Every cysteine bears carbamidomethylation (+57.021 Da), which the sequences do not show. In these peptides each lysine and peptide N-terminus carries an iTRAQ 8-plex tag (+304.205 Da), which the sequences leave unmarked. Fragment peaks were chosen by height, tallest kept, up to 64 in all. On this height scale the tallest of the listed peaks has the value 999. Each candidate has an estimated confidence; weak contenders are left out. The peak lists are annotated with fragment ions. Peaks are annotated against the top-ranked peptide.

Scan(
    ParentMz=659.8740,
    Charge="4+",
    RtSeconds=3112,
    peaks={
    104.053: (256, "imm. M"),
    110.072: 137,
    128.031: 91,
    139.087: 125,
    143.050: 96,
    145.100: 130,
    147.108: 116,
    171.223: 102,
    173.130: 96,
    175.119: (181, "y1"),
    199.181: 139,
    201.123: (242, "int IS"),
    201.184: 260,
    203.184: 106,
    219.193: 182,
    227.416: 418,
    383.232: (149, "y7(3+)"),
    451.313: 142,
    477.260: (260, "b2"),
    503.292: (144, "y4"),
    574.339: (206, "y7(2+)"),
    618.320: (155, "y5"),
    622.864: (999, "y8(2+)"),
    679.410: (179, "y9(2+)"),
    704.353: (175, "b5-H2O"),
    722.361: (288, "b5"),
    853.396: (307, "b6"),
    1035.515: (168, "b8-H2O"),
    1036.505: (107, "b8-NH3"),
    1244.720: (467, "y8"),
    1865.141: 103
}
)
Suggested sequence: GN(deam)GTSMISLIIPPKDQISR
Assignment confidence: very high
Competing matches: -
Modifications: deamidation on N2; Molecular formula: C101[13C]14H198N30[15N]2O35S; Calculated monoisotopic mass: 2635.4828 Da; Share of listed intensity explained: 66%; Cleavages seen: 9 of 18; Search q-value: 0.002; Species: Capra hircus

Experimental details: The sample under study is from Capra hircus. Recorded for this sample: strain: Anhui white goat; material: ovary; itraq mix: prepubertal and pubertal ovaries. The digesting enzyme was trypsin. The data come from Q Exactive HF.